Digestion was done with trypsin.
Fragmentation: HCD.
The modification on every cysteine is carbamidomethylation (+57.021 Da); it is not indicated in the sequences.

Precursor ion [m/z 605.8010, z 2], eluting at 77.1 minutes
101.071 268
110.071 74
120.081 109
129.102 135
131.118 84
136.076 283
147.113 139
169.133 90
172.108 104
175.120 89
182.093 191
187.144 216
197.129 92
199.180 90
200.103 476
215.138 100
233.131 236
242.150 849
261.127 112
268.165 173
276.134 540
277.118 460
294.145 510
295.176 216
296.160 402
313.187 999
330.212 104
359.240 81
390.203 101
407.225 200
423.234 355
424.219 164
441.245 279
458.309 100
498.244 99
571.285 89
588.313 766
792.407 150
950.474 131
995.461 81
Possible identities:
1. M(ox)LSAPQFAAMK [fairly confident]
Chemical formula: C53H87N13O15S2; Explained intensity: 15%; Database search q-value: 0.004; Measured neutral mass: 1209.587 Da
Fragment ions: 147.113 (y1+) | 792.407 (y7+) | 950.474 (y9+) | 261.127 (b2+) | 129.102 (y1-H2O+) | 197.129 (b2-CH4SO+) | 498.244 (b5-H2O+) | 233.131 (a2+) | 101.071 (imm(Q)) | 120.081 (imm(F))